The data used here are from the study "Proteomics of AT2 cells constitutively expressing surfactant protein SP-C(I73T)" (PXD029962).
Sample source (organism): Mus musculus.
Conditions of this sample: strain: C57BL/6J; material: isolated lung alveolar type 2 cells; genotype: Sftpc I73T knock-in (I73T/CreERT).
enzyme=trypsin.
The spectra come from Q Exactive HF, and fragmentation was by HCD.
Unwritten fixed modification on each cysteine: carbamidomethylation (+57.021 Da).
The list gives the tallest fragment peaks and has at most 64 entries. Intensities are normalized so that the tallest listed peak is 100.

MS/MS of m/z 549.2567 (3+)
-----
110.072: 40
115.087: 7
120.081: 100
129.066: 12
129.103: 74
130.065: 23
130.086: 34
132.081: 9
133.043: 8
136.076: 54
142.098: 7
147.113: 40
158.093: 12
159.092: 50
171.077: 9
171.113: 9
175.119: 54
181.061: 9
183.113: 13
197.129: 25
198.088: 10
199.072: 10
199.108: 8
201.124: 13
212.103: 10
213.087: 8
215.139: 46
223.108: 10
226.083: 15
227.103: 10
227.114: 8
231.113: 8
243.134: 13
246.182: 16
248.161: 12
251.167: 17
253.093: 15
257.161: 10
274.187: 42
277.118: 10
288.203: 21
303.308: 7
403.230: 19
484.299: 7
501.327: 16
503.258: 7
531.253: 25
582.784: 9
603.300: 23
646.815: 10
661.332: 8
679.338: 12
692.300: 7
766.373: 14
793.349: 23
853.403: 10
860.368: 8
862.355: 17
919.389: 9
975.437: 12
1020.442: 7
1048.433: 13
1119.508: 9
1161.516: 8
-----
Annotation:
  175.119 y1
  274.187 y2
  403.230 y3
  679.338 y5
  766.373 y6
  853.403 y7
  531.253 b5
  793.349 b7
  158.093 y1-NH3
  257.161 y2-NH3
  661.332 y5-H2O
  171.077 b2-H2O
  503.258 a5
  120.081 immonium F
Putative peptide: TSRGEFDSSEFEVR
ID confidence: 99%
Molecular formula: C69H104N20O27
Calculated mass: 1644.7380 Da
Matched intensity: 29%
Bonds covered: 7 of 13
Source protein: Sorting nexin-7 (Snx7, Q9CY18)
Taxon: Mus musculus